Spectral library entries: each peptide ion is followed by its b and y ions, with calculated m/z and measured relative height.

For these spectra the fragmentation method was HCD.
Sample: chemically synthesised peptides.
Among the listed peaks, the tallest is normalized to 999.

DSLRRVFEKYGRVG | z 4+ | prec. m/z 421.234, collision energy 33
175.1077 = 32 y(2), 203.0663 = 14 b(2), 276.1505 = 114 y(5)++, 314.6799 = 71 b(5)++, 331.2088 = 40 y(3), 340.1979 = 29 y(6)++
364.2141 = 44 b(6)++, 377.8805 = 10 b(9)+++, 388.2303 = 999 y(4), 404.2279 = 8 y(10)+++, 404.7192 = 3 y(7)++, 432.2349 = 96 b(10)+++
437.7483 = 126 b(7)++, 451.2421 = 12 b(11)+++, 472.2514 = 19 b(4), 478.2534 = 21 y(8)++, 493.9563 = 7 y(12)+++, 502.2696 = 351 b(8)++
503.2758 = 68 b(12)+++, 522.9670 = 11 y(13)+++, 527.7877 = 7 y(9)++, 551.2936 = 581 y(5), 566.3171 = 490 b(9)++, 628.3525 = 6 b(5)
679.3886 = 23 y(6), 808.4312 = 4 y(7)

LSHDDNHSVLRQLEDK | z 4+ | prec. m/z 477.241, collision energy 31
147.1128 = 902 y(1), 201.1234 = 539 b(2), 262.1397 = 584 y(2), 338.1823 = 134 b(3), 408.8947 = 173 y(10)+++, 410.1726 = 105 b(7)++
446.9090 = 283 y(11)+++, 451.2587 = 145 y(7)++, 485.2513 = 71 y(12)+++, 500.7929 = 381 y(8)++, 523.5936 = 299 y(13)+++, 544.3090 = 778 y(9)++
568.2361 = 143 b(5), 569.2799 = 999 y(14)+++, 587.2834 = 167 b(15)+++, 598.2906 = 769 y(15)+++, 612.8384 = 98 y(10)++, 632.3250 = 96 y(5)
637.8154 = 68 b(11)++, 669.8599 = 154 y(11)++, 682.2791 = 97 b(6), 701.8447 = 108 b(12)++, 727.3734 = 295 y(12)++, 784.8868 = 431 y(13)++
788.4261 = 86 y(6), 901.5101 = 85 y(7), 1000.5786 = 79 y(8)

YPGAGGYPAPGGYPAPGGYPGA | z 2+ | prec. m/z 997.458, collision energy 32
147.0764 = 15 y(2), 244.1292 = 999 y(3), 261.1234 = 18 b(2), 318.1448 = 21 b(3), 389.1819 = 21 b(4), 407.1925 = 56 y(4)
446.2034 = 31 b(5), 503.2249 = 110 b(6), 618.2882 = 298 y(7), 666.2882 = 92 b(7), 689.3253 = 15 y(8), 763.3409 = 25 b(8)
786.3781 = 76 y(9), 834.3781 = 163 b(9), 931.4308 = 23 b(10), 949.4414 = 9 y(10), 988.4523 = 31 b(11), 1045.4738 = 92 b(12)
1160.5371 = 25 y(13), 1208.5371 = 145 b(13), 1305.5898 = 8 b(14), 1376.6270 = 80 b(15), 1587.7227 = 10 b(18), 1750.7860 = 18 b(19)

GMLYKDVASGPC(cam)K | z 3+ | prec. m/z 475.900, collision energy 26
147.1128 = 43 y(1), 189.0692 = 199 b(2), 202.6017 = 28 y(3)++, 231.1125 = 42 y(4)++, 274.6285 = 107 y(5)++, 302.1533 = 72 b(3)
307.1435 = 34 y(2), 310.1471 = 31 y(6)++, 354.6729 = 13 b(6)++, 404.1962 = 249 y(3), 439.7257 = 4 b(8)++, 461.2177 = 257 y(4)
465.2166 = 21 b(4), 481.2422 = 206 y(9)++, 548.2497 = 799 y(5), 562.7739 = 424 y(10)++, 593.3116 = 13 b(5), 619.3159 = 999 y(11)++
708.3385 = 129 b(6), 718.3552 = 59 y(7), 807.4069 = 248 b(7), 833.3822 = 195 y(8), 878.4440 = 65 b(8), 961.4772 = 85 y(9)

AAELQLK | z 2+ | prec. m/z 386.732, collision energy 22
143.0815 = 641 b(2), 147.1128 = 72 y(1), 251.1734 = 1 y(4)++, 260.1969 = 97 y(2), 272.1241 = 97 b(3), 315.6947 = 22 y(5)++
351.2133 = 131 y(6)++, 385.2082 = 18 b(4), 388.2554 = 85 y(3), 501.3395 = 337 y(4), 513.2667 = 9 b(5), 626.3508 = 7 b(6)
630.3821 = 999 y(5), 701.4192 = 271 y(6)

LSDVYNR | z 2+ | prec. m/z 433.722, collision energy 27
175.1190 = 52 y(1), 201.1234 = 246 b(2), 276.1505 = 7 y(4)++, 289.1619 = 50 y(2), 316.1503 = 134 b(3), 377.1799 = 11 y(6)++
415.2187 = 14 b(4), 452.2252 = 401 y(3), 551.2936 = 362 y(4), 666.3206 = 975 y(5), 753.3526 = 999 y(6)

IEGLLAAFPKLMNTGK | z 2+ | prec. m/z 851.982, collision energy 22
147.1128 = 100 y(1), 204.1343 = 85 y(2), 300.1554 = 145 b(3), 413.2395 = 367 b(4), 526.3235 = 289 b(5), 589.3235 = 140 y(11)++
597.3607 = 256 b(6), 645.8655 = 365 y(12)++, 668.3978 = 449 b(7), 702.4076 = 94 y(13)++, 730.9183 = 714 y(14)++, 815.4662 = 324 b(8)
888.4971 = 999 y(8), 1035.5656 = 631 y(9), 1106.6027 = 667 y(10), 1177.6398 = 469 y(11), 1290.7239 = 129 y(12)

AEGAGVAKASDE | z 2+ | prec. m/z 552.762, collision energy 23
148.0604 = 132 y(1), 201.0870 = 682 b(2), 258.1085 = 365 b(3), 263.0874 = 161 y(2), 329.1456 = 331 b(4), 350.1194 = 42 y(3)
360.1821 = 5 y(7)++, 386.1670 = 71 b(5), 388.6929 = 22 y(8)++, 421.1565 = 42 y(4), 424.2114 = 13 y(9)++, 452.7222 = 111 y(10)++
479.2354 = 101 b(11)++, 485.2354 = 208 b(6), 517.2435 = 75 y(11)++, 549.2515 = 176 y(5), 556.2725 = 53 b(7), 620.2886 = 846 y(6)
684.3675 = 30 b(8), 719.3570 = 190 y(7), 755.4046 = 61 b(9), 776.3785 = 879 y(8), 842.4366 = 117 b(10), 847.4156 = 143 y(9)
904.4371 = 999 y(10), 957.4636 = 118 b(11), 1033.4796 = 13 y(11)

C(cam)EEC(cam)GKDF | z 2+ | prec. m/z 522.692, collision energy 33
166.0863 = 526 y(1), 281.1132 = 290 y(2), 290.0805 = 999 b(2), 313.6338 = 34 y(5)++, 382.6387 = 13 b(6)++, 409.2082 = 285 y(3)
419.1231 = 477 b(3), 440.1522 = 129 b(7)++, 466.2296 = 470 y(4), 579.1537 = 44 b(4), 626.2603 = 377 y(5), 636.1752 = 39 b(5)
755.3029 = 220 y(6), 764.2702 = 12 b(6), 879.2971 = 81 b(7), 884.3455 = 83 y(7)

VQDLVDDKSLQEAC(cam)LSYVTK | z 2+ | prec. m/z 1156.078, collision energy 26
147.1128 = 165 y(1), 228.1343 = 303 b(2), 248.1605 = 804 y(2), 343.1612 = 514 b(3), 347.2289 = 565 y(3), 456.2453 = 999 b(4)
510.2922 = 371 y(4), 555.3137 = 545 b(5), 597.3243 = 751 y(5), 670.3406 = 378 b(6), 785.3676 = 649 b(7), 870.4390 = 554 y(7)
941.4761 = 648 y(8), 985.0010 = 925 y(17)++, 1032.5013 = 346 b(18)++, 1042.5144 = 660 y(18)++, 1070.5187 = 358 y(9), 1113.5786 = 609 b(10)
1241.6372 = 376 b(11), 1370.6798 = 313 b(12), 1398.6934 = 943 y(12), 1526.7883 = 419 y(13), 1641.8153 = 299 y(14)

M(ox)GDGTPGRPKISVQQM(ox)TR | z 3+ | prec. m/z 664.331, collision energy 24
175.1190 = 61 y(1), 205.0641 = 98 b(2), 320.0911 = 104 b(3), 478.1602 = 103 b(5), 563.7873 = 111 b(11)++, 602.3293 = 40 y(10)++
679.3192 = 69 y(5), 708.8906 = 34 y(12)++, 757.4170 = 999 y(13)++, 788.3356 = 57 b(8), 807.9409 = 72 y(14)++, 836.4516 = 337 y(15)++
865.4196 = 96 y(7), 893.9651 = 166 y(16)++, 922.4758 = 105 y(17)++

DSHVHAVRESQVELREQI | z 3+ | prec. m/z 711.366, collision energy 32
132.1019 = 10 y(1), 203.0663 = 4 b(2), 260.1605 = 5 y(2), 288.6299 = 3 b(5)++, 340.1252 = 486 b(3), 389.2031 = 3 y(3)
394.2191 = 3 y(6)++, 439.1936 = 180 b(4), 451.7332 = 13 b(8)++, 516.2545 = 15 b(9)++, 545.3042 = 20 y(4), 559.7705 = 17 b(10)++
576.2525 = 40 b(5), 623.7998 = 39 b(11)++, 647.2896 = 23 b(6), 658.3882 = 83 y(5), 693.8704 = 54 y(11)++, 737.8553 = 40 b(13)++
743.4046 = 77 y(12)++, 746.3580 = 9 b(7), 778.9232 = 267 y(13)++, 787.4308 = 50 y(6), 794.3973 = 11 b(14)++, 847.4526 = 999 y(14)++
872.4479 = 5 b(15)++, 886.4993 = 37 y(7), 896.9869 = 359 y(15)++, 936.9692 = 5 b(16)++, 965.5163 = 20 y(16)++, 1000.9985 = 3 b(17)++
1014.5579 = 11 y(8), 1101.5898 = 12 y(9), 1230.6324 = 8 y(10), 1246.5923 = 4 b(11)

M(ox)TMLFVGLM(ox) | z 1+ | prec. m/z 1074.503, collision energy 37
166.0532 = 999 y(1), 249.0903 = 353 b(2), 279.1373 = 350 y(2), 336.1588 = 177 y(3), 380.1308 = 677 b(3), 493.2149 = 301 b(4)

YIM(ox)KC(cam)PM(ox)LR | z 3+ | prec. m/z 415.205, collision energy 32
175.1190 = 233 y(1), 266.6492 = 65 y(4)++, 277.1547 = 86 b(2), 288.2030 = 116 y(2), 346.6646 = 60 y(5)++, 410.7120 = 232 y(6)++
424.1901 = 23 b(3), 435.2384 = 52 y(3), 484.2297 = 421 y(7)++, 532.2912 = 999 y(4), 540.7718 = 64 y(8)++, 552.2850 = 10 b(4)
692.3218 = 678 y(5), 712.3157 = 10 b(5), 820.4168 = 234 y(6), 967.4522 = 10 y(7)